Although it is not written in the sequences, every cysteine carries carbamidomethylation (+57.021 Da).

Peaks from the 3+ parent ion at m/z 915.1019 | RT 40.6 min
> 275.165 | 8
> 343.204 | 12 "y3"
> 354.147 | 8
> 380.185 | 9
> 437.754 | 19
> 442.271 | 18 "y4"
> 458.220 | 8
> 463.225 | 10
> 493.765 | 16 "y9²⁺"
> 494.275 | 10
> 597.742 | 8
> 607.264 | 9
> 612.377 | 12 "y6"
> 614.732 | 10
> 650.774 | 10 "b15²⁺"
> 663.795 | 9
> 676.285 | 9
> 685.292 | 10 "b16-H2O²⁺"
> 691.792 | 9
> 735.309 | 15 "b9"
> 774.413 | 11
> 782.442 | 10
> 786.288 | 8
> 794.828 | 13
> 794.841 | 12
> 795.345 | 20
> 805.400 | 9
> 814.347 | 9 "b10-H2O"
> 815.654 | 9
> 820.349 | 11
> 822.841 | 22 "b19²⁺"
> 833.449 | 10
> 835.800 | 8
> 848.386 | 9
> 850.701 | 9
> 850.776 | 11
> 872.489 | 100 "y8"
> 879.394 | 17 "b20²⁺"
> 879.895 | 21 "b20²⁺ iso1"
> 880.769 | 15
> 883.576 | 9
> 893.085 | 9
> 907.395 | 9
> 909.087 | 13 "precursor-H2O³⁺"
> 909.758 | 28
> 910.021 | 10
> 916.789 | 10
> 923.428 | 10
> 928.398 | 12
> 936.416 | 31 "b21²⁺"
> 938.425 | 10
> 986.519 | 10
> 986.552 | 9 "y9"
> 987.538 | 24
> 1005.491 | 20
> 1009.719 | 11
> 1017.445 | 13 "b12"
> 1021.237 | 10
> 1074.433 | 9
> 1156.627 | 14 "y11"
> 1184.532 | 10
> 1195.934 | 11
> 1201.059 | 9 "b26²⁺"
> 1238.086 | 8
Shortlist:
  TGGGGPGNHPQGPDASAEGLNPYGLVAPR	90%
Modifications: none
Formula: C117H179N37O40
Theoretical neutral mass: 2742.3110 Da
Mass error: -9.9 ppm
Bond coverage: 10 of 28
Precursor neutral mass: 2742.284 Da

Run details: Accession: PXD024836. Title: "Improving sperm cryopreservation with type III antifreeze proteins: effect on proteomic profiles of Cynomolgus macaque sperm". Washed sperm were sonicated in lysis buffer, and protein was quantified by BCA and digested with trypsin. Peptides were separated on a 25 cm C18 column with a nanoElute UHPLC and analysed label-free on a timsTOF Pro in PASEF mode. Recorded for this sample: organism: Macaca fascicularis; material: sperm. The digest was prepared with trypsin. For these measurements the instrument was timsTOF Pro.